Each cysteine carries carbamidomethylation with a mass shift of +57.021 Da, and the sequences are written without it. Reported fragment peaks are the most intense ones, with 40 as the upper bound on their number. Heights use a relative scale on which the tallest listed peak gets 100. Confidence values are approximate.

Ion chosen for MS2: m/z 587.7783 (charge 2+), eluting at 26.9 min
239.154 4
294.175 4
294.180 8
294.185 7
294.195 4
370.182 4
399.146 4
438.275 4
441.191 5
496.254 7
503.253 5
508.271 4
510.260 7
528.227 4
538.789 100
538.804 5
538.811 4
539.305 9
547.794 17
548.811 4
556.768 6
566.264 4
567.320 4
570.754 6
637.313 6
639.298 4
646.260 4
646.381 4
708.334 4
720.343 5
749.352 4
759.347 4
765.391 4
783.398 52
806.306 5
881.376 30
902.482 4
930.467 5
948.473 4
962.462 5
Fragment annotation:
239.154: b2-NH3
294.180: y2
438.275: b4-H3PO4
441.191: b7^2+
510.260: y4
538.789: parent-H3PO4^2+
567.320: b5-H3PO4
639.298: y5
708.334: y6-H3PO4
783.398: b7-H3PO4
806.306: y6
881.376: b7
930.467: b8-H3PO4
Suggested sequence: VRLS(+79.97)ETDFK
Match probability: 0.99
Could also be: -
Formula: C48H80N13O19P; Explained intensity: 62%; Taxon: Homo sapiens

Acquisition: Biological source: Homo sapiens. Recorded for this sample: strain: HEK293T; material: cell lysate; extract: TiO2 phosphopeptide enrichment. Proteins were proteolysed with trypsin.